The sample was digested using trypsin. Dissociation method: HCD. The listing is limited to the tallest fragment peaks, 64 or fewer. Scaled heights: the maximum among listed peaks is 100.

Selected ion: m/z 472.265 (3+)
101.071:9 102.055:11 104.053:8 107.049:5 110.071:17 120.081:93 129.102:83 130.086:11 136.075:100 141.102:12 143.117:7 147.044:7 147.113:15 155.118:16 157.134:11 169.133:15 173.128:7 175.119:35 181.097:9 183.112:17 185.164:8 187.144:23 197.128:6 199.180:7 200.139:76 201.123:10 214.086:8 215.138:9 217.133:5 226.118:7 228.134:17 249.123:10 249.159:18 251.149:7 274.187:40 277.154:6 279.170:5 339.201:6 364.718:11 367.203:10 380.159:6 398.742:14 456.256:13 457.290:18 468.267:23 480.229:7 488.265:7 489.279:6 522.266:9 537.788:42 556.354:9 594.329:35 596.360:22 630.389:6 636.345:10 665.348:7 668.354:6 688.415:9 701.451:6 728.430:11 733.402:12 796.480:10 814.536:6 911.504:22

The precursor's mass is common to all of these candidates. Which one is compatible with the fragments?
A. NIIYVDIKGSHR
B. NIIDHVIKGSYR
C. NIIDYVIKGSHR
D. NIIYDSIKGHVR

NIIYDSIKGHVR, listed as D. b and y ion matches: 6 for A, 4 for B, 6 for C and 11 for D.

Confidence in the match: secure, 99%
Fragment assignments: 110.071 (imm. H), 136.075 (imm. Y), 173.128 (int(SI-CO)), 175.119 (y1), 183.112 (int(SI-H2O)), 200.139 (a2), 201.123 (int(SI)), 228.134 (b2), 249.159 (int(IY-CO)), 274.187 (y2), 277.154 (int(IY)), 398.742 (y7^2), 456.256 (y8^2), 468.267 (y4), 537.788 (y9^2), 594.329 (y10^2), 596.360 (y5), 796.480 (y7), 911.504 (y8)